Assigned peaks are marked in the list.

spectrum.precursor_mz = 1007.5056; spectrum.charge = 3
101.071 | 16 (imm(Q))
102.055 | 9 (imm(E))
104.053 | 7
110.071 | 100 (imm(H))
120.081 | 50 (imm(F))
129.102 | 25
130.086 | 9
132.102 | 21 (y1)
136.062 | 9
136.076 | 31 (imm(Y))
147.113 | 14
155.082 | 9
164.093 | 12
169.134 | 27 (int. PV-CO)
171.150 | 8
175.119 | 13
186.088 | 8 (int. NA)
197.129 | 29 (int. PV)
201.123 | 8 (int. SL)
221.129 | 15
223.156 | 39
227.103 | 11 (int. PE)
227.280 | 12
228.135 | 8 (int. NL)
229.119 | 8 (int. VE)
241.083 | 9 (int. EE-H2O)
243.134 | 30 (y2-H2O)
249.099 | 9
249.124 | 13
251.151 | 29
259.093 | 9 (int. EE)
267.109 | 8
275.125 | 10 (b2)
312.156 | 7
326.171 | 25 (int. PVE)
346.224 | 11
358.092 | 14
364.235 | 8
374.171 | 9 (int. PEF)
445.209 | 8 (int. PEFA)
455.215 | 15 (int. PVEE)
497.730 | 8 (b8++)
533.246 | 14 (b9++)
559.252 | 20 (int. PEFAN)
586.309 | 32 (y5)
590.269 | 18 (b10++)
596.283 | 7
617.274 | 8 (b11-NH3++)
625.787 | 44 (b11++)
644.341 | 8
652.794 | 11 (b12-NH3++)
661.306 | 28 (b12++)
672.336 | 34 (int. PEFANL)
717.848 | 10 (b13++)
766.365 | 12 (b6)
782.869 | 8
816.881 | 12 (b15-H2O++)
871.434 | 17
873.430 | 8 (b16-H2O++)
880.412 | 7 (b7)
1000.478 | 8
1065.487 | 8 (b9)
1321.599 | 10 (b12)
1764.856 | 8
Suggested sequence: HHQTYVNNANAALESLPEFANLPVEEL (high)
Molecular formula: C134H202N36O44; Precursor error: +9.1 ppm; Matched intensity: 69%; Cleavages seen: 11 of 26; Precursor neutral mass: 3019.495 Da; Peptide ends: one end was not made by the enzyme

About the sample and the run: Cleaved with trypsin. The data were collected using HCD fragmentation.